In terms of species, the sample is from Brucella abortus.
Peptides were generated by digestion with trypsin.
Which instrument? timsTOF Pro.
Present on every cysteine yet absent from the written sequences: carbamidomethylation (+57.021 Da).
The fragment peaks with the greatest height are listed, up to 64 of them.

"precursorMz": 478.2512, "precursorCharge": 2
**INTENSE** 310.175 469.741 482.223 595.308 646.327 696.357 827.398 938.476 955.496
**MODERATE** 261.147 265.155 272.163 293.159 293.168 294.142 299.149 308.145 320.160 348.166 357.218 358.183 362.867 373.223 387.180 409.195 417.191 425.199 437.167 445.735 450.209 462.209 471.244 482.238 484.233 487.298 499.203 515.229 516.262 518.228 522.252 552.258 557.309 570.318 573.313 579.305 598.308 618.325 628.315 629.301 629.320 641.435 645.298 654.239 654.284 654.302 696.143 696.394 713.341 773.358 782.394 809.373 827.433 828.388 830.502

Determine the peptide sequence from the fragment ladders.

For precursor m/z 478.2512 and charge 2+: neutral mass 954.488 Da.

y-ion series, C-terminus onward, starting at 19.018 (water plus a proton):
y2 310.175: +291.157 = possibly K + Y (order not shown)
y3 425.199: +115.024 = D
y4 482.223: +57.024 = G
y5 595.308: +113.085 = L/I
y6 696.357: +101.049 = T
y7 827.398: +131.041 = M
Last y ion to MH+: 128.10 = K

Take a proton (1.007) as the start and read the b series from the N-terminus:
b(n) 646.327: +645.320 = a gap, not read here
b(n) 809.373: +163.046 = Y
Difference between MH+ less water and the last b ion: 128.11 = K

The peptide in the match is KMTLGDYK, at 954.484 Da by calculation. Telling L from I takes more than these masses.

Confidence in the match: 99%
Peak assignments: 310.175 [y2] | 425.199 [y3] | 469.741 [parent-NH3²⁺] | 482.223 [y4] | 595.308 [y5] | 618.325 [a6] | 628.315 [b6-H2O] | 629.301 [b6-NH3] | 646.327 [b6] | 696.357 [y6] | 809.373 [b7] | 827.398 [y7]